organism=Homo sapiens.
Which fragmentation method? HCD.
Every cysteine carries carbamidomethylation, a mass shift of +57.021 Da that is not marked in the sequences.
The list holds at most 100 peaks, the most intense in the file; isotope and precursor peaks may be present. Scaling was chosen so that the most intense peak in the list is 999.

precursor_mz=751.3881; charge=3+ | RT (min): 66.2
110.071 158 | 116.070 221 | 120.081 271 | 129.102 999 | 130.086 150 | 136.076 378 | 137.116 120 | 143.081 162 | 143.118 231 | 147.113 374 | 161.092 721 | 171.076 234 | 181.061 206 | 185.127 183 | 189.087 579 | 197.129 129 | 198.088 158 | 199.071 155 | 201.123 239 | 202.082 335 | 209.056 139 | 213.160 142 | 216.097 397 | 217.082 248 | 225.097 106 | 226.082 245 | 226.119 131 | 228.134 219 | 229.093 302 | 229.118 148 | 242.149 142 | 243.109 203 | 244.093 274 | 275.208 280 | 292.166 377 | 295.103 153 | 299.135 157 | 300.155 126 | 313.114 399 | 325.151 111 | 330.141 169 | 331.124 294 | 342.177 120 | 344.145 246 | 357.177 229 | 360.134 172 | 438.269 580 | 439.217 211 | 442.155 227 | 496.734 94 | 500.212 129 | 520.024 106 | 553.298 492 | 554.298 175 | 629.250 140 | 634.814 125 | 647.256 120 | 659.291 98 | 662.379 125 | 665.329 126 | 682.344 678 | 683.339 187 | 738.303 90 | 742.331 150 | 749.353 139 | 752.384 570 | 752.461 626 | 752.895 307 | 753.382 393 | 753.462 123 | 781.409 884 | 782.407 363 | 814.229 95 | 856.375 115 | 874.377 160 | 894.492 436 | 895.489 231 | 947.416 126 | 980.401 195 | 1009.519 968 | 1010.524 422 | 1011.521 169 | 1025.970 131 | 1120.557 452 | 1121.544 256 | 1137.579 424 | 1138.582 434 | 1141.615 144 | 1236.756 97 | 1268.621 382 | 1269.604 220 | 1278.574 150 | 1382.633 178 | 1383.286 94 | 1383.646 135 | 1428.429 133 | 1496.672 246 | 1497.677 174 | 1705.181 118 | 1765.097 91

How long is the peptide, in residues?
18 residues in total.

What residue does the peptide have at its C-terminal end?
K = lysine.

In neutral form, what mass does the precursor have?
Subtract 1.00728 from the m/z and multiply the result by 3: 2251.142 Da.

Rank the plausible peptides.
RLDSELRNMQDLVEDYKK
Probability: 90%

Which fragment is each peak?
mz,ion
129.102,y1-H2O
1009.519,y8
781.409,y6
682.344,y5
438.269,y3
553.298,y4
1120.557,y9-NH3
894.492,y7
1138.582,y9 13C
1137.579,y9
1010.524,y8 13C
1268.621,y10
136.076,Y immonium
147.113,y1
782.407,y6 13C
275.208,y2
344.145,int(VED)
895.489,y7 13C
357.177,int(QDL)
554.298,y4 13C
1011.521,y8 13C2
130.086,y1-NH3
634.814,y10 2+

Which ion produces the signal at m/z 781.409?
The peak at m/z 781.409 is the ion y6, which here means the last 6 residues (VEDYKK), charge 1+.

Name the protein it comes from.
Keratin, type II cytoskeletal 72 (KRT72, Q14CN4), residues 196 to 213.

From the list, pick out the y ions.
y1, y2, y3, y4, y5, y6, y7, y8, y9 and y10.